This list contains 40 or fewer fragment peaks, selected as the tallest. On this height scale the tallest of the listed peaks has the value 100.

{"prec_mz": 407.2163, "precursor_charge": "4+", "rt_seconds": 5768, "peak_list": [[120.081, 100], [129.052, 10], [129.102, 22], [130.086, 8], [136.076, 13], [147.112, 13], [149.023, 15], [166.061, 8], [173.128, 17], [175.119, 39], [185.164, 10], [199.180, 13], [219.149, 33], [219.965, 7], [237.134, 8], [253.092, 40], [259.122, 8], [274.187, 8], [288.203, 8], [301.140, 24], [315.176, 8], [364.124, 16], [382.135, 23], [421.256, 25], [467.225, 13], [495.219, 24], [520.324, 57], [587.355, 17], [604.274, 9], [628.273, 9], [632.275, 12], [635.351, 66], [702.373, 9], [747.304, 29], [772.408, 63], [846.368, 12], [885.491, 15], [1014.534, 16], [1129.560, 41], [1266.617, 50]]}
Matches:
#1 IFVHDEIHDVFVR (confidence 99%)
Monoisotopic mass: 1624.8362 Da; Explained intensity: 64%; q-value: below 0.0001; From protein: Putative succinate semialdehyde dehydrogenase (A0A3Q0KRE5); Organism: Schistosoma mansoni; Measured neutral mass: 1624.836 Da; Order not fixed by the main ion series: I1-V3
Explained peaks: {"120.081": "imm(F)", "175.119": "y_1", "237.134": "VH internal", "253.092": "HD internal", "274.187": "y_2", "364.124": "HDE-H2O internal", "382.135": "HDE internal", "421.256": "y_3", "495.219": "HDEI internal", "520.324": "y_4", "635.351": "y_5", "772.408": "y_6", "885.491": "y_7", "1014.534": "y_8", "1129.560": "y_9", "1266.617": "y_10"}

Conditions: This sample is of Schistosoma mansoni origin. The sample: material: male head; time: adult, 45 days after mouse infection; sex: male. The digest was prepared with trypsin.